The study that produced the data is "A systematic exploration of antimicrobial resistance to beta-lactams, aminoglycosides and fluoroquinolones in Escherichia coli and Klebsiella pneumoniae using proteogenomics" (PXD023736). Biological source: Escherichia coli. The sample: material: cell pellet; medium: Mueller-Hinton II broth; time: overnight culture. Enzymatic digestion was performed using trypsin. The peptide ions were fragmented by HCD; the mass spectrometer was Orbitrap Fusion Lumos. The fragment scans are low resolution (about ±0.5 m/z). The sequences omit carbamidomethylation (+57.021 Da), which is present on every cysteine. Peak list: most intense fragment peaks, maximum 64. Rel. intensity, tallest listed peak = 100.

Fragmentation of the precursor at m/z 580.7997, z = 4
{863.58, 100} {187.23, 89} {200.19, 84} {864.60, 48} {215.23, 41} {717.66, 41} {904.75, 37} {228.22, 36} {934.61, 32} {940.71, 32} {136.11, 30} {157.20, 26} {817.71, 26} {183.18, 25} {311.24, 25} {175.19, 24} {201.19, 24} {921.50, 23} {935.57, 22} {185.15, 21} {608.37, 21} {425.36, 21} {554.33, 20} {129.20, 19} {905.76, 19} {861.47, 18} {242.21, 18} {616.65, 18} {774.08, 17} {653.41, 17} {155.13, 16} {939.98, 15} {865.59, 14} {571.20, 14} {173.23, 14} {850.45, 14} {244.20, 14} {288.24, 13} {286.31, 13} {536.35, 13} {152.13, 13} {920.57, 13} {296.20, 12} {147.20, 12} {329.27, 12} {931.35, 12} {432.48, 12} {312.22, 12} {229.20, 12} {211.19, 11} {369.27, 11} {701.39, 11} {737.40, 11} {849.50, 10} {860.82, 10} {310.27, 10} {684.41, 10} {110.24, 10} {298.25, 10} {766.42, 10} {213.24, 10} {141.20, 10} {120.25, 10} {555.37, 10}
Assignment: NLTLASSSLSDCHAPLVEHIR (99%)
Modifications: only the fixed ones | Calculated mass: 2319.1641 Da | Error: +2.4 ppm | Bond coverage: 14 of 20 | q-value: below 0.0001 | Precursor neutral mass: 2319.170 Da | Stretches of unproven order: N1-L2, L4-A5, S10-H13
Fragment assignments:
175.19 → y1
288.24 → y2
425.36 → y3
554.33 → y4
653.41 → y5
766.42 → y6
863.58 → y7
432.48 → y7^2
934.61 → y8
717.66 → y12^2
774.08 → y13^2
817.71 → y14^2
904.75 → y16^2
228.22 → b2
329.27 → b3
157.20 → y1-H2O
211.19 → b2-NH3
311.24 → b3-H2O
200.19 → a2
110.24 → immonium H
864.60 → y7 isotope
935.57 → y8 isotope